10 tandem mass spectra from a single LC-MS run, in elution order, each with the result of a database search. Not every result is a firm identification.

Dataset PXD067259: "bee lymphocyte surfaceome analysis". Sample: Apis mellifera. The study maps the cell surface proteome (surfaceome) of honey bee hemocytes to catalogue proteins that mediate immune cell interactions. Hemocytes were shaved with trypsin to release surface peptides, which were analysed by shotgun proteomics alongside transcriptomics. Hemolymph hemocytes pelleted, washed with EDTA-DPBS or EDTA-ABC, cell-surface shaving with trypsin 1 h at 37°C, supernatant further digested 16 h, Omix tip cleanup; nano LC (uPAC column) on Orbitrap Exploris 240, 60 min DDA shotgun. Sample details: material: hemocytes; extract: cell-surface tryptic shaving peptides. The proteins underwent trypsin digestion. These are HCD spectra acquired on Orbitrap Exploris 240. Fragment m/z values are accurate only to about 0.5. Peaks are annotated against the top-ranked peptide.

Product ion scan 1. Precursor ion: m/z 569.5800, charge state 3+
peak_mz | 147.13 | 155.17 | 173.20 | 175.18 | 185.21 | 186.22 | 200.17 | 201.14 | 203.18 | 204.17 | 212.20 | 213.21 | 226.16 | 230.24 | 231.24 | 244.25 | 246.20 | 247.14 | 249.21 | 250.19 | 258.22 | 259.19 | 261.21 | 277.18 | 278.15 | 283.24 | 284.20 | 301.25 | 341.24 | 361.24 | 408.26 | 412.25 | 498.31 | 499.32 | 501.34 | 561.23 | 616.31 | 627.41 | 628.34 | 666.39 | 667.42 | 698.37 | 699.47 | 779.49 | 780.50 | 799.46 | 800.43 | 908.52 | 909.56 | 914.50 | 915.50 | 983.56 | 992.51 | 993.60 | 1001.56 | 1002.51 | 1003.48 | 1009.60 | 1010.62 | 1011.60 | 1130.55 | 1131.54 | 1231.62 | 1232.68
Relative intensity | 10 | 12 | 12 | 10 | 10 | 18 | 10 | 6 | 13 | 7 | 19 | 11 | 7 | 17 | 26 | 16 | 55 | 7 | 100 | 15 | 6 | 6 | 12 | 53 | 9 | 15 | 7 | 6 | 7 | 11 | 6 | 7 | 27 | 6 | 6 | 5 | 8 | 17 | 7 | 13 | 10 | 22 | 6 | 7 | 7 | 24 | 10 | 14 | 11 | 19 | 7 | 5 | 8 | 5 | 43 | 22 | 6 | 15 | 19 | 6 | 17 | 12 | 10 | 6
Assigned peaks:
y1	175.18
b4 2+	203.18
y2	246.20
a2	249.21
b2	277.18
y3	361.24
y4	498.31
y4 isotope	499.32
y9 2+	501.34
y11 2+	616.31
y5	627.41
y5 isotope	628.34
y6	698.37
y6 isotope	699.47
y7	799.46
y7 isotope	800.43
b9	908.52
b9 isotope	909.56
y8	914.50
y8 isotope	915.50
y9-H2O	983.56
y9	1001.56
y9 isotope	1002.51
b10	1009.60
y10	1130.55
y10 isotope	1131.54
y11	1231.62
y11 isotope	1232.68
Best candidate: FEAGATESDTAEHDAR 0.99
Modified residues: none

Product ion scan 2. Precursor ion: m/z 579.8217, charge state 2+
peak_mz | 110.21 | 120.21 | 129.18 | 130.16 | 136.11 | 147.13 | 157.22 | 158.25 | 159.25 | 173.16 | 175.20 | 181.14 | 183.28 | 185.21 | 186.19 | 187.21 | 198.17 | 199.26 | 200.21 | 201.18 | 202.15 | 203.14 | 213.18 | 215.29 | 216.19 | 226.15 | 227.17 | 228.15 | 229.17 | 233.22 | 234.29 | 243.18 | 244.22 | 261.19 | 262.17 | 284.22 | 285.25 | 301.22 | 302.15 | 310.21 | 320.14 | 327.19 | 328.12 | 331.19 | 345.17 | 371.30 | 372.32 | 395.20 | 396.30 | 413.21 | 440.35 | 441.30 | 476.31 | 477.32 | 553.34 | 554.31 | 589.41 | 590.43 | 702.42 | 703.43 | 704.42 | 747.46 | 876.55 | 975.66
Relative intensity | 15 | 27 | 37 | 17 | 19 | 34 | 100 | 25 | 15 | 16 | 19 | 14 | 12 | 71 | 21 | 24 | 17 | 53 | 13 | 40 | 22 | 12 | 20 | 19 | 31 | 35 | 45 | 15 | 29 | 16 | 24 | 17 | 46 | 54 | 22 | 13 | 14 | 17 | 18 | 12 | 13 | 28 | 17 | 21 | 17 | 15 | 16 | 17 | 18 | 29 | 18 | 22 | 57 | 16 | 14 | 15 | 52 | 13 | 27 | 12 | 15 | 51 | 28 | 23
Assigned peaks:
y1-H2O	129.18
y1	147.13
a2	157.22
b2	185.21
y2-NH3	243.18
b3	284.22
y3	331.19
b4-H2O	395.20
b4	413.21
Best candidate: AIVEEANTAIK 0.70; alternatively KEAQLISQNK 0.10

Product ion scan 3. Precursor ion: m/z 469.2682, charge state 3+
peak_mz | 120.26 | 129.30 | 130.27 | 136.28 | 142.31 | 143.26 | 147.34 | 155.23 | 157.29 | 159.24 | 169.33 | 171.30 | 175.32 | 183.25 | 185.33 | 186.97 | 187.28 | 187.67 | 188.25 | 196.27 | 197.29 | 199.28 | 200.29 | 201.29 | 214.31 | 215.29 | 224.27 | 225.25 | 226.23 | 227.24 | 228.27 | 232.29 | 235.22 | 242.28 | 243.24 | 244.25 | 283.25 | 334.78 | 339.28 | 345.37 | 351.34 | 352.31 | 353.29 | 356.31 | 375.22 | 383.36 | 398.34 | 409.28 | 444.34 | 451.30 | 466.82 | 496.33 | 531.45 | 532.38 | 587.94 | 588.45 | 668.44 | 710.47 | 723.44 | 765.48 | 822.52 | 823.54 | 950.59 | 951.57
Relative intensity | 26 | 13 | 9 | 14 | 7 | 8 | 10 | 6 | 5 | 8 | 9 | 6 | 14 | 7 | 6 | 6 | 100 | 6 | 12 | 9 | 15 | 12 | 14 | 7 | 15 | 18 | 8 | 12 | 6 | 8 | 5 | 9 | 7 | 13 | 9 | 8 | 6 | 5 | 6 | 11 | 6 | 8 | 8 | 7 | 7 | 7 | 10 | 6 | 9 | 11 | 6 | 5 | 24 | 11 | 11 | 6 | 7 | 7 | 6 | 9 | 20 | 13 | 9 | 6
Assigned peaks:
y1-H2O	157.29
y1	175.32
a2	187.28
b2-H2O	197.29
b2	215.29
y2	232.29
y6 2+	334.78
y3	345.37
y7 2+	383.36
y11 3+	398.34
y4	444.34
y5	531.45
y6	668.44
y7	765.48
y8	822.52
y8 isotope	823.54
y9	950.59
y9 isotope	951.57
Best candidate: TIQLQGPHSVIGR 0.99
Modified residues: none

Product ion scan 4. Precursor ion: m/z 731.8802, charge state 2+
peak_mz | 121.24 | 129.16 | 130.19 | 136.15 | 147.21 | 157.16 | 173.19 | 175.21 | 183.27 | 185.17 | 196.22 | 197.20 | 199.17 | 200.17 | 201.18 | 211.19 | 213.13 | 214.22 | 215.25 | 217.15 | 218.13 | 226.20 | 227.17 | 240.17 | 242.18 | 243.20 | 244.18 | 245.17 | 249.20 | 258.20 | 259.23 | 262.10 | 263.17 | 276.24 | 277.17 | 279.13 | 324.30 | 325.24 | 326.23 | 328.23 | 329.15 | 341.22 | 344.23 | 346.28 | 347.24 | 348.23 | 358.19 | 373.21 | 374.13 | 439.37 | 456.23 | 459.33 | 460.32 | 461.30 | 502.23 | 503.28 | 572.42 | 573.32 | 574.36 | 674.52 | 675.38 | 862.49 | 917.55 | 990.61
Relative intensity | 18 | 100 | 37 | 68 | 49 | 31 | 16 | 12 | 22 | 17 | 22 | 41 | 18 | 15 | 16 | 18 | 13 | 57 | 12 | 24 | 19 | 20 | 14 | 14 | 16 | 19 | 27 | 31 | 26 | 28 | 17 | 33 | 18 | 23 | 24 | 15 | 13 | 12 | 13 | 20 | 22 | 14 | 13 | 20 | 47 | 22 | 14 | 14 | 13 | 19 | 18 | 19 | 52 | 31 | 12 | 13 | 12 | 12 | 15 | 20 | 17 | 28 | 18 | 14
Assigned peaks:
a2	129.16
y1	147.21
b2	157.16
y2-H2O	258.20
y2 or a3	276.24
y3	347.24
y4	460.32
y5	573.32
y6	674.52
a8	862.49
Best candidate: GVFNENQTILAEK 0.99
Modified residues: none

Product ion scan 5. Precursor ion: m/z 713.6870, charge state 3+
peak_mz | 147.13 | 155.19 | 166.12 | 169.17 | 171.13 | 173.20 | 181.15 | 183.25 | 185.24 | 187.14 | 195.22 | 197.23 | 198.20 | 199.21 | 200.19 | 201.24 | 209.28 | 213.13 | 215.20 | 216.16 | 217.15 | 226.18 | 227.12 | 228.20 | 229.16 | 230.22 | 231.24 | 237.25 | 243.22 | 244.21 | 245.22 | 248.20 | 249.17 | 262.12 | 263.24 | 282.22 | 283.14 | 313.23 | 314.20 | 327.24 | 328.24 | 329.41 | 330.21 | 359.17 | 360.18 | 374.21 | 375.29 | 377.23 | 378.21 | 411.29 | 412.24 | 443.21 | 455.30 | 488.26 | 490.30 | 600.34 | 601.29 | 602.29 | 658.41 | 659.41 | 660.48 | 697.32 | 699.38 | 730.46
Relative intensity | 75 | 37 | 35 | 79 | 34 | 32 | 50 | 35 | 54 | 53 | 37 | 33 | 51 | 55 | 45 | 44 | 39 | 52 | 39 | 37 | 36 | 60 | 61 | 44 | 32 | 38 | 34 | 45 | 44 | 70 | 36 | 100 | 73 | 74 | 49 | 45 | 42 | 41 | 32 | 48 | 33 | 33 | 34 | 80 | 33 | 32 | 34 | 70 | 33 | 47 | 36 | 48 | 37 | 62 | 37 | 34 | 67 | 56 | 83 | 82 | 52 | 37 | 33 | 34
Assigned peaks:
y1	147.13
b2	244.21
y2	248.20
y3	377.23
y4	490.30
y6	658.41
Best candidate: QDFNLVVHGGNNDAPAIETK 0.90
Modified residues: none

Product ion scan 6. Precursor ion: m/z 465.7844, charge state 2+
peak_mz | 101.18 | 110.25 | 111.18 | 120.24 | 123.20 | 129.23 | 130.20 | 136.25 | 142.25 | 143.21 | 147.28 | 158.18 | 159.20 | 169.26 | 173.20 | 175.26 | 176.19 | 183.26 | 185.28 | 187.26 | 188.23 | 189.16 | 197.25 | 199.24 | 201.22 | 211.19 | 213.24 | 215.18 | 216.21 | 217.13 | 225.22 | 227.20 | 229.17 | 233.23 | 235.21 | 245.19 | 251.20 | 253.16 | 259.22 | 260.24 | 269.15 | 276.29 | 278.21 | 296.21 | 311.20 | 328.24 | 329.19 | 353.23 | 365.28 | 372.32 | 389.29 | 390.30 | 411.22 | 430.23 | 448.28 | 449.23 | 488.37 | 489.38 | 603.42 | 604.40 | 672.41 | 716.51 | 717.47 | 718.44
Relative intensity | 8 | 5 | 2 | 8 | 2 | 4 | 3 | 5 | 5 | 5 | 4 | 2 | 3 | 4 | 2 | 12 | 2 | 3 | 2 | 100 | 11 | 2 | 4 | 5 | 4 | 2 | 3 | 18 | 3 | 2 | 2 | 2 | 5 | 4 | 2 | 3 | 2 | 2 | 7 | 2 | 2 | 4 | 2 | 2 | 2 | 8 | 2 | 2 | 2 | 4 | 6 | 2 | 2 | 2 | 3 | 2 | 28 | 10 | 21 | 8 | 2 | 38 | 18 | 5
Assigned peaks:
y1-NH3	158.18
y1	175.26
a2	187.26
b2-H2O	197.25
b2	215.18
y2-NH3	259.22
y2	276.29
b3	328.24
y3-NH3	372.32
y3	389.29
y3 isotope	390.30
y4	488.37
y4 isotope	489.38
y5	603.42
y5 isotope	604.40
y6	716.51
y6 isotope	717.47
Best candidate: TIIDVLTR 0.99
Modified residues: none

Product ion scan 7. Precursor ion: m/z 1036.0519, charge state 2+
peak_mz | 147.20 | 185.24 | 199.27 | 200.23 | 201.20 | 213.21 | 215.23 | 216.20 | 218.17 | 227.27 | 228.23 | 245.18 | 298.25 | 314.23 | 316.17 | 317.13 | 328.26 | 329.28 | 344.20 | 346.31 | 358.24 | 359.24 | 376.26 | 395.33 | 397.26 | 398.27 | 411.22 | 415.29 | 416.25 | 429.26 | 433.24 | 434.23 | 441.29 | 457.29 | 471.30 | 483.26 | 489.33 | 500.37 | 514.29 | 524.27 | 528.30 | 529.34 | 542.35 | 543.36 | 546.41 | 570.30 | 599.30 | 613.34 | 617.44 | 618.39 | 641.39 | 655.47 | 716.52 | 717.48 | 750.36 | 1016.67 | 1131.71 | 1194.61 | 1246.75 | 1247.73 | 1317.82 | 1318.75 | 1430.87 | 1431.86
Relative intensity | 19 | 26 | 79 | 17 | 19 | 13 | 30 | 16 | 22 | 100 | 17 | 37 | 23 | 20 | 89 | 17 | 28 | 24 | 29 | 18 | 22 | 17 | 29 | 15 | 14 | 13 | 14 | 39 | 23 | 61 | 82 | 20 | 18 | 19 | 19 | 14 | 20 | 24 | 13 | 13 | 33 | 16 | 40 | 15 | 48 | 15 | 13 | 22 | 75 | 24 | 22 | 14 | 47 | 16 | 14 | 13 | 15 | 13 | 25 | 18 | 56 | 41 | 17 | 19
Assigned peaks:
y1	147.20
a2	199.27
y2-NH3	201.20
y2	218.17
b2	227.27
a3	298.25
y3-H2O	328.26
y3	346.31
y4-H2O	415.29
y4	433.24
y4 isotope	434.23
b4	441.29
a5	542.35
y5	546.41
b5	570.30
a6	613.34
y6	617.44
y6 isotope	618.39
b6	641.39
y7	716.52
y7 isotope	717.48
y10	1016.67
y11	1131.71
y12	1246.75
y12 isotope	1247.73
y13	1317.82
y13 isotope	1318.75
y14	1430.87
Best candidate: LLVDEAIADDNSVVALSQAK 0.99
Modified residues: none

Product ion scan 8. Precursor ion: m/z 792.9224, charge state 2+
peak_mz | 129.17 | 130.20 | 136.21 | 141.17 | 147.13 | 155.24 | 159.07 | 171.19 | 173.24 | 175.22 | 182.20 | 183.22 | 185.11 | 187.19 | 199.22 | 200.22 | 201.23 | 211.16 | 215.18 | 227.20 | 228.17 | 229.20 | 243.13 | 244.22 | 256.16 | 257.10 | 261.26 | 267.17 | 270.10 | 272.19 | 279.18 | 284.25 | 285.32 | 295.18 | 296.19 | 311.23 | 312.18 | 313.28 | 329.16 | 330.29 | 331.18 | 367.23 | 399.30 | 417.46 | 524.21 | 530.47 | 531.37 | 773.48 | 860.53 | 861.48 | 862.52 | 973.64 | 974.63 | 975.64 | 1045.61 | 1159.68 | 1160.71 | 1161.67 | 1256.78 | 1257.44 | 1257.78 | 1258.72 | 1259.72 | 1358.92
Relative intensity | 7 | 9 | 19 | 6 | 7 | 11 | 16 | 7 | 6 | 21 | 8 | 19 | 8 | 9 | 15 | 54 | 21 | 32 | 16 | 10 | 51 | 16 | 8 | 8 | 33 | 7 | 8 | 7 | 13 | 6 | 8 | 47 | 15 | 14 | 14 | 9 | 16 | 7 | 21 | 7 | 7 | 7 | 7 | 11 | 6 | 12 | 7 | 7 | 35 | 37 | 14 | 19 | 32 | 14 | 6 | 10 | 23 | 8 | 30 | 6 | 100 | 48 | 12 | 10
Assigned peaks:
immonium W	159.07
y1	175.22
a2	200.22
b2-NH3	211.16
b2	228.17
b3-H2O	311.23
b3-NH3	312.18
b3	329.16
y3-H2O	399.30
y3	417.46
y4	530.47
y6	773.48
y7	860.53
y8	973.64
y9	1159.68
y10	1256.78
Best candidate: NLTPWISNELLER 0.99
Modified residues: none

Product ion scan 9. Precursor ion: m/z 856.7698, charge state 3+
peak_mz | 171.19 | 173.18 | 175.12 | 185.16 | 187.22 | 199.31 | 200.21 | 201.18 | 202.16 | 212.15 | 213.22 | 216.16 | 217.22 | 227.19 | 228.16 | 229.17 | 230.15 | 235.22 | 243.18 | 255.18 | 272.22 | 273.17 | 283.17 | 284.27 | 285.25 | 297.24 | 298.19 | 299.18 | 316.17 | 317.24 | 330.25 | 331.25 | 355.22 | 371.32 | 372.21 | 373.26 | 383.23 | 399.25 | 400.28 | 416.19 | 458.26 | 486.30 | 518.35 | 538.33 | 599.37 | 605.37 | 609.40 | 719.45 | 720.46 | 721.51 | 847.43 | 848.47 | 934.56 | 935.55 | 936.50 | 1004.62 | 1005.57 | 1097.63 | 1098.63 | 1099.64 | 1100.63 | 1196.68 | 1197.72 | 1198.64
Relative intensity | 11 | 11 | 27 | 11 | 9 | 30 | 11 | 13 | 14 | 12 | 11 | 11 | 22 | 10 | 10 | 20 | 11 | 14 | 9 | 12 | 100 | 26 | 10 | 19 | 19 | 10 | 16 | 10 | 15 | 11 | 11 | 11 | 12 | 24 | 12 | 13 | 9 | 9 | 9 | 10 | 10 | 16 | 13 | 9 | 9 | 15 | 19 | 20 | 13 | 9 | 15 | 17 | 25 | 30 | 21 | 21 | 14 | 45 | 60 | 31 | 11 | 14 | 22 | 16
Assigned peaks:
y1	175.12
a2	201.18
b2	229.17
y2-NH3	255.18
y2	272.22
b3-H2O	298.19
b3	316.17
y3	371.32
a5	458.26
b5	486.30
y4	518.35
b6	599.37
y5	605.37
y6	719.45
y7	847.43
y8	934.56
y9	1097.63
y10	1196.68
b23 2+	1197.72
Best candidate: IDSLGLGSTLDSNVVYSQNSFVPR 0.99
Modified residues: none

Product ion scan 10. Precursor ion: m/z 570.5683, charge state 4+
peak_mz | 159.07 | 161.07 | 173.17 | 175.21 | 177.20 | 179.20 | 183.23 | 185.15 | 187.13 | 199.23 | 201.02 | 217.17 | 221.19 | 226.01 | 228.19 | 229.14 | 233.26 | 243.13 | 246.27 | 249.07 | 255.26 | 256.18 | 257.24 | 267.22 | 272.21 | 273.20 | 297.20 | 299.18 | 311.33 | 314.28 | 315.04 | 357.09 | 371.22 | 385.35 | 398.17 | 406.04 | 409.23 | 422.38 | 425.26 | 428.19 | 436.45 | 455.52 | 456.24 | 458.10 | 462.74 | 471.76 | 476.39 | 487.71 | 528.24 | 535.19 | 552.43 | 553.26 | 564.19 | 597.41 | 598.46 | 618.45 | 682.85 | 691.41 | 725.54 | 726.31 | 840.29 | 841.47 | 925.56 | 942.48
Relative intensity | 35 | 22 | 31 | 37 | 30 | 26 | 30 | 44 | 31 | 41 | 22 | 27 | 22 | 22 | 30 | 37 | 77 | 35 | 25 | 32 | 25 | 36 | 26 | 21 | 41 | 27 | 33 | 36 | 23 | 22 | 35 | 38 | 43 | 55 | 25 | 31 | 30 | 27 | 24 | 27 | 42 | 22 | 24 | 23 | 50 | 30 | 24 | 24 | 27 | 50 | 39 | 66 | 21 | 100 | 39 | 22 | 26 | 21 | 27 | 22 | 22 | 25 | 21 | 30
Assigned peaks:
y1	175.21
y2-NH3	255.26
y2	272.21
y3	385.35
b8 2+	436.45
b9 2+	471.76
b10 2+	528.24
b11 2+	564.19
y5	597.41
y5 isotope	598.46
y6	725.54
b9	942.48
Best candidate: HVHLPSVTAIASLLDQPDLPR 0.99
Modified residues: none